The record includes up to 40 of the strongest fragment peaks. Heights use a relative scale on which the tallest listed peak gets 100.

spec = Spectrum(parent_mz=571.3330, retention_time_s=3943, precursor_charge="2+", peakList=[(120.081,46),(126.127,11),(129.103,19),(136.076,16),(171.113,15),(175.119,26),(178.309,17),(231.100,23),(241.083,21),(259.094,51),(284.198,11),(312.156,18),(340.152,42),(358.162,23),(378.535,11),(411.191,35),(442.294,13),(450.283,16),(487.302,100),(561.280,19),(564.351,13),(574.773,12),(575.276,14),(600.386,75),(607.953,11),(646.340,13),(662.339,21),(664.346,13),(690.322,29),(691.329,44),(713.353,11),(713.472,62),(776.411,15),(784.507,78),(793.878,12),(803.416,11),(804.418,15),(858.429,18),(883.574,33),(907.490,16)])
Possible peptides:
* EEVAIIPSKR (confident, 99%)
Mods: none
Elemental formula: C50H88N14O16
Calculated mass: 1140.6503 Da
Mass error: +1.0 ppm
Matched intensity: 58%
Specificity: one end was not made by the enzyme
Ions assigned: int VA 171.113; y1 175.119; a2 231.100; b2-H2O 241.083; b2 259.094; int VAI 284.198; b3-H2O 340.152; b3 358.162; b4-H2O 411.191; y8²⁺ 442.294; y4 487.302; y5 600.386; y6 713.472; y7 784.507; y8 883.574

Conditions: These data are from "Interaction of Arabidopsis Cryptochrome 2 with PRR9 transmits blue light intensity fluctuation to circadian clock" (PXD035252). This sample is of Arabidopsis thaliana origin. Sample details: genotype: PRR9:PRR9-GFP transgenic; material: seedlings; treatment: blue light 40 µmol m-2 s-1; time: 5 h blue light from ZT0 (ZT5); medium: MS medium with 3% sucrose; extract: GFP-Trap immunoprecipitation of PRR9-GFP, on-bead trypsin digest. The proteins underwent trypsin digestion. Setup: Orbitrap Fusion Lumos, HCD.